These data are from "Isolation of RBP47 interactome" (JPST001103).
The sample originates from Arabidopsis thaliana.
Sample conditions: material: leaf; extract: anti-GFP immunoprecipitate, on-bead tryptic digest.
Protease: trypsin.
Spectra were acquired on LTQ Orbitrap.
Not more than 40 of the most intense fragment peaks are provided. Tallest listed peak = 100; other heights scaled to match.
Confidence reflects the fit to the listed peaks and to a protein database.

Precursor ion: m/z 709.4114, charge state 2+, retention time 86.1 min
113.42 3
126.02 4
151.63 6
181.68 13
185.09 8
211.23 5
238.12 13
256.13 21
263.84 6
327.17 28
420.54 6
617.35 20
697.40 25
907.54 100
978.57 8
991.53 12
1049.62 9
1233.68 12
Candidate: AIPSAAPLPALPGSR
Match probability: 90%
Molecular formula: C64H108N18O18; Monoisotopic mass: 1416.8089 Da; Share of listed intensity explained: 82%; Order not fixed by the main ion series: A1-I2, P3-S4, P7-L8, P9-R15
Fragment ions:
- 907.54: y9
- 327.17: PSAA internal
- 697.40: y7
- 256.13: PSA internal
- 617.35: y13 2+
- 238.12: PSA-H2O internal
- 1233.68: y13
- 1049.62: y11
- 978.57: y10
- 185.09: PS internal